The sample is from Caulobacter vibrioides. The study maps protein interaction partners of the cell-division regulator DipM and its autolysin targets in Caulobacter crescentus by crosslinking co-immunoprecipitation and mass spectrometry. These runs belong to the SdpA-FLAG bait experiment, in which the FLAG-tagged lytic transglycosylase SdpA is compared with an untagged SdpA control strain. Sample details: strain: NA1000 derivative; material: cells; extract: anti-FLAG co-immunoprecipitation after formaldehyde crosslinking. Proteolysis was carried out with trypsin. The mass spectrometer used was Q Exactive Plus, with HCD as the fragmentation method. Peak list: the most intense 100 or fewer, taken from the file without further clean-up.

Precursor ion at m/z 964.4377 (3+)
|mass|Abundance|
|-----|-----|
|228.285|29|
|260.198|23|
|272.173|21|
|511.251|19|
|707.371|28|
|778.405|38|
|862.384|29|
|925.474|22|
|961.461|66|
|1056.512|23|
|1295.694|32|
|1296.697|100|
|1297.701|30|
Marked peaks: 260.20 = y2; 707.37 = y6; 778.41 = y7; 925.47 = y8; 1056.51 = y9; 862.38 = b7; 961.46 = b8; 511.25 = int PVGQE
Candidates, best first:
#1 FKDEVNEVPVGQEC(cam)GM(ox)MFAGFQDIK, 0.85
#2 something unlisted, 0.15
Monoisotopic mass: 2890.2976 Da; Error: -2.2 ppm; Intensity explained: 54%; Backbone bonds with an ion: 7 of 24; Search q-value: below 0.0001; Protein's organism: Caulobacter vibrioides